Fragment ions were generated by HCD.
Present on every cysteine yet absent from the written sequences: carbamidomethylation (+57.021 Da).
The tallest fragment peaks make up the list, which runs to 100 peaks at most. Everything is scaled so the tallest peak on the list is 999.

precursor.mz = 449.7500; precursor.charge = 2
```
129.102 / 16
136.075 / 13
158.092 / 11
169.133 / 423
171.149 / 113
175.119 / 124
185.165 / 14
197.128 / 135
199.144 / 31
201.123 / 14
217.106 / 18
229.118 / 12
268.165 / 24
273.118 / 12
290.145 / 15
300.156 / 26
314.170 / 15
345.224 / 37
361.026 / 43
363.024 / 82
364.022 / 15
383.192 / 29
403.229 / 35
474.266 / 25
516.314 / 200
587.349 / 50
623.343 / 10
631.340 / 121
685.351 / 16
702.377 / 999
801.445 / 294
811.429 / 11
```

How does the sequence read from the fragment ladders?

Precursor: m/z 449.7500; charge: 2+; neutral mass: 897.485 Da.

y series | from C-terminus | start H2O + H+ (19.018):
y1 175.119: +156.101 = R
y2 290.145: +115.026 = D
y3 403.229: +113.084 = L/I
y4 516.314: +113.085 = L/I
y5 631.340: +115.026 = D
y6 702.377: +71.037 = A
y7 801.445: +99.068 = V
Subtract the last y ion from the whole peptide (MH+): 97.05 = P

b series, N-terminal residue first, counted from a proton (1.007):
b2 197.128: +196.121 = perhaps P + V (order unknown)
b3 268.165: +71.037 = A
b4 383.192: +115.027 = D

PVADLLDR, calculated mass 897.492 Da, is the peptide that was matched. The ladders do not distinguish L from I.

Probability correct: 90%
What each peak is: 158.092 (y1-NH3); 169.133 (a2); 175.119 (y1); 197.128 (b2); 201.123 (internal DL-CO); 229.118 (internal DL); 268.165 (b3); 273.118 (y2-NH3); 290.145 (y2); 300.156 (internal ADL); 383.192 (b4); 403.229 (y3); 516.314 (y4); 631.340 (y5); 685.351 (y6-NH3); 702.377 (y6); 801.445 (y7)